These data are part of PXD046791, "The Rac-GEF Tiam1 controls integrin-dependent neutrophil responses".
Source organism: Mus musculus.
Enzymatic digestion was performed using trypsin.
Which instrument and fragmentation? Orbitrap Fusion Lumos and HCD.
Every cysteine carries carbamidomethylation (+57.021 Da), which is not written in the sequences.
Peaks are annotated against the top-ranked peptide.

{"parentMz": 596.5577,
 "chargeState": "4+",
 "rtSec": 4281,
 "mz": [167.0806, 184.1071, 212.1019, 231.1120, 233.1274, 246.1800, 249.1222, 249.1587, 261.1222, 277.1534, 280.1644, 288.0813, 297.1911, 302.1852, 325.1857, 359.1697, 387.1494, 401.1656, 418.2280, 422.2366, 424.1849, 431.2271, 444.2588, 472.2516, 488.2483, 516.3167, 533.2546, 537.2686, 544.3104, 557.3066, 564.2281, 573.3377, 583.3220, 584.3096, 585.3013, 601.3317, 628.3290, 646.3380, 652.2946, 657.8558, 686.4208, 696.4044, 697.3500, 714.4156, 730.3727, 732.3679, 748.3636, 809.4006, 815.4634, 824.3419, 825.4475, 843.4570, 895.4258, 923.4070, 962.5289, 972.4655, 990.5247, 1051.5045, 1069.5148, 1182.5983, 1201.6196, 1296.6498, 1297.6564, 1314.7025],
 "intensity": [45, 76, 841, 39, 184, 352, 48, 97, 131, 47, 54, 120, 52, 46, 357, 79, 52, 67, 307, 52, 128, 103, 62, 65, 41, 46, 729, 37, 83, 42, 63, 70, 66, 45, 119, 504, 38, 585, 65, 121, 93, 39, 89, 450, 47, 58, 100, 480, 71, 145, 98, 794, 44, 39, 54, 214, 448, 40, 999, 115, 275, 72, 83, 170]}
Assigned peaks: 184.1071 int. PN-CO, 212.1019 int. PN, 233.1274 int. PY-CO, 246.1800 y(2), 249.1587 int. YI-CO, 261.1222 int. PY, 277.1534 int. YI, 288.0813 int. DGD, 302.1852 b(2), 325.1857 int. PNL, 359.1697 int. FPN, 387.1494 int. DGDV, 401.1656 int. IDGD, 418.2280 y(4), 422.2366 b(7)++, 424.1849 int. PYY, 431.2271 b(3), 472.2516 int. FPNL, 488.2483 int. NLPY, 516.3167 a(4), 533.2546 y(5), 537.2686 int. LPYY, 544.3104 b(4), 573.3377 a(5), 583.3220 b(5)-H2O, 584.3096 b(5)-NH3, 585.3013 int. PNLPY, 601.3317 b(5), 628.3290 y(6)-H2O, 646.3380 y(6), 652.2946 int. PYYID, 657.8558 b(11)++, 686.4208 a(6), 696.4044 b(6)-H2O, 697.3500 y(12)++, 714.4156 b(6), 748.3636 int. PNLPYY, 809.4006 y(7), 815.4634 a(7), 825.4475 b(7)-H2O, 843.4570 b(7), 962.5289 a(8), 972.4655 y(8), 990.5247 b(8), 1051.5045 y(9)-H2O, 1069.5148 y(9), 1182.5983 y(10), 1201.6196 b(10), 1296.6498 y(11), 1297.6564 y(11) iso1, 1314.7025 b(11)
Interpretation: [Delta:H(2)C(2)]-KFELGLEFPNLPYYIDGDVK, fairly high, 85%; alternatively anything else, very low, 15%
Mods: an acetaldehyde adduct on the N-terminus; Calculated mass: 2382.2148 Da; Precursor error: -5.5 ppm; Cleavages seen: 16 of 19; Measured neutral mass: 2382.202 Da; Order not shown by the fragments: K1-F2, G17-D18, V19-K20